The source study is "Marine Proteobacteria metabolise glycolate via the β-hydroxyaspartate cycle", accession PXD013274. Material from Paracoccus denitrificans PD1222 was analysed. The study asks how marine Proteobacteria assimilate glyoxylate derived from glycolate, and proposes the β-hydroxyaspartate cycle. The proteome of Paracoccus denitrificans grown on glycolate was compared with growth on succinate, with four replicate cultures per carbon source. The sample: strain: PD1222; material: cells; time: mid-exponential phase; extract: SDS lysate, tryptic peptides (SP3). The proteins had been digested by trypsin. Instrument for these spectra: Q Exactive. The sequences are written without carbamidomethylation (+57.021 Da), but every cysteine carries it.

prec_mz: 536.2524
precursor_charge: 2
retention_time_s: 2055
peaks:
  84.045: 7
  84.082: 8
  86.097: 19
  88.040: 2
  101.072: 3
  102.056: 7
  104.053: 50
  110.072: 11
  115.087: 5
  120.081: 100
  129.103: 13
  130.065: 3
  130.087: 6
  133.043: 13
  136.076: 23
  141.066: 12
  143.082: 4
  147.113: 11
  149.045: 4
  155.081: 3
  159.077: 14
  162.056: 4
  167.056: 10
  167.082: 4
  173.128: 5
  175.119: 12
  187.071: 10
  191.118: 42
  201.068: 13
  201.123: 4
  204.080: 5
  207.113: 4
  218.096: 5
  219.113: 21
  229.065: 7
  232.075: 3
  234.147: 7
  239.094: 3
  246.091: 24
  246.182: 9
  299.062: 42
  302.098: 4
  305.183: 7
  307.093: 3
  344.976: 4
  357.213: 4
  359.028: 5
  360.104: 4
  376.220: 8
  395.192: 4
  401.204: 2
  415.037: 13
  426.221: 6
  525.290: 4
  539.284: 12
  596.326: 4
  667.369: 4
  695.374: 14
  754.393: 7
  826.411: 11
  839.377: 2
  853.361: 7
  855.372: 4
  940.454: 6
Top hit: MNMGVYAASK
Estimated probability: 99%
Lower-ranked matches: none
Mods: none
Intensity explained: 31%
Source protein: Short-chain dehydrogenase/reductase SDR (Pden_2384, A1B4N0)
Peak labels: imm M at 104.05; b2 at 246.09; imm Y at 136.08; y7 at 695.37; y1-H2O at 129.10; y5 at 539.28; y8 at 826.41; y1 at 147.11; imm K-NH3 at 84.08; y4 at 376.22; y3 at 305.18; b2-NH3 at 229.07; y2 at 234.15; y1-NH3 at 130.09; y9 at 940.45; a2 at 218.10; b3-NH3 at 360.10